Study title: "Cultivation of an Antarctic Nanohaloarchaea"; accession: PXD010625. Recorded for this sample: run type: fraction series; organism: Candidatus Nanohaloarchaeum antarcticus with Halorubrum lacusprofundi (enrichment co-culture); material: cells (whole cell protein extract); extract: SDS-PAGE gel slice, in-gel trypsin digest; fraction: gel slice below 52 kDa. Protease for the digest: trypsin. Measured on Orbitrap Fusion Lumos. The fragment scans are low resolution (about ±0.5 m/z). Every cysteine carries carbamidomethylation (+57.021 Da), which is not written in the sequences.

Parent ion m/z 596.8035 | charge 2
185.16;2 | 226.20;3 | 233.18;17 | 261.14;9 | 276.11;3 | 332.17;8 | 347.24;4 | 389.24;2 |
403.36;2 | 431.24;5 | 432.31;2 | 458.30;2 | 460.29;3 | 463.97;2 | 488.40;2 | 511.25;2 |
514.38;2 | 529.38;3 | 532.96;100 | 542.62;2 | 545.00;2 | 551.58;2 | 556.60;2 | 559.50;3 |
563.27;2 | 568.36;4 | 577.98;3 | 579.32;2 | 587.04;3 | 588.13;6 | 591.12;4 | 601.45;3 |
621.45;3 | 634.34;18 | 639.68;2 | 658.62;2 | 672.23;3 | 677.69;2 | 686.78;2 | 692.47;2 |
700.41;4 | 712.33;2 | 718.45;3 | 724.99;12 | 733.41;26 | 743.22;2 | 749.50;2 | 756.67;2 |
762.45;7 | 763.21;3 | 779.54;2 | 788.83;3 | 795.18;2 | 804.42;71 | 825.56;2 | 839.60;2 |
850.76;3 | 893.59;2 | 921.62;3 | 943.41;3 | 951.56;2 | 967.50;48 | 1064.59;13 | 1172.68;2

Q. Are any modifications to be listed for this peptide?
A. Nope.

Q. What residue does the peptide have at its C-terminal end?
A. Lysine (K)

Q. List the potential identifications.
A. GAPYAVTWAEK [0.99]

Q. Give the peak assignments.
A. b3 226.20 | y2 276.11 | y3 347.24 | b4 389.24 | b5 460.29 | y9++ 532.96 | y10++ 568.36 | y5 634.34 | y6 733.41 | y7 804.42 | y8 967.50 | y9 1064.59

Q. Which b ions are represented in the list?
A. b3, b4 and b5.

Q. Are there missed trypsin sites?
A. None were missed.